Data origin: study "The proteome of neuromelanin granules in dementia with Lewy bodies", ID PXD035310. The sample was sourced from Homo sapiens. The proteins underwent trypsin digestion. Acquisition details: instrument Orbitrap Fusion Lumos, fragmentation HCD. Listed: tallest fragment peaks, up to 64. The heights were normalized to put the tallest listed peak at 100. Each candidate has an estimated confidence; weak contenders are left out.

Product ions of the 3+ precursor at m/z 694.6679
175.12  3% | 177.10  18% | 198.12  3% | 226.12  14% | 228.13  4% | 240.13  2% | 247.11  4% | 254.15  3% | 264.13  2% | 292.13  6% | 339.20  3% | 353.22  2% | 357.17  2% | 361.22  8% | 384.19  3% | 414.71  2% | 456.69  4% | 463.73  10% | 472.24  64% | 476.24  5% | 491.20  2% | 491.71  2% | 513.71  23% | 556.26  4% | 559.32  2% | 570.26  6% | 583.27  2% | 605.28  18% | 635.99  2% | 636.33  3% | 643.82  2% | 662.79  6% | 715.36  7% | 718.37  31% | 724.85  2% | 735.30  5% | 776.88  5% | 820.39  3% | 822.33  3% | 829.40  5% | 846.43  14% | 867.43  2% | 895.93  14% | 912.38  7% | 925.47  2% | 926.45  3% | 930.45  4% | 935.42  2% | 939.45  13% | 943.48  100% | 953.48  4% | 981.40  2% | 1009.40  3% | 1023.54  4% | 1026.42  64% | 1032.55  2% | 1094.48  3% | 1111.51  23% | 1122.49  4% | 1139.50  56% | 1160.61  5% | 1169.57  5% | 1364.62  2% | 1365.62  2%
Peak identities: 175.12 y1+ | 177.10 a1+ | 198.12 PQ-CO internal | 226.12 PQ internal | 228.13 NI internal | 264.13 a2+ | 292.13 b2+ | 339.20 IPQ internal | 361.22 y3+ | 414.71 y7-H2O++ | 456.69 b7++ | 463.73 y8-NH3++ | 472.24 y8++ | 476.24 y4+ | 513.71 b8++ | 570.26 b9++ | 583.27 PQLED internal | 605.28 y5+ | 718.37 y6+ | 776.88 y13-H2O++ | 829.40 y7-NH3+ | 846.43 y7+ | 867.43 y14++ | 895.93 y15++ | 912.38 b7+ | 925.47 y8-H2O+ | 926.45 y8-NH3+ | 930.45 y16-H2O++ | 939.45 y16++ | 943.48 y8+ | 1009.40 b8-NH3+ | 1026.42 b8+ | 1111.51 a9+ | 1122.49 b9-NH3+ | 1139.50 b9+ | 1364.62 b11+ | 1365.62 b11+ isotope
First choice: (+57.02)-FSGYREDNIPQLEDVSR
Confidence: 0.80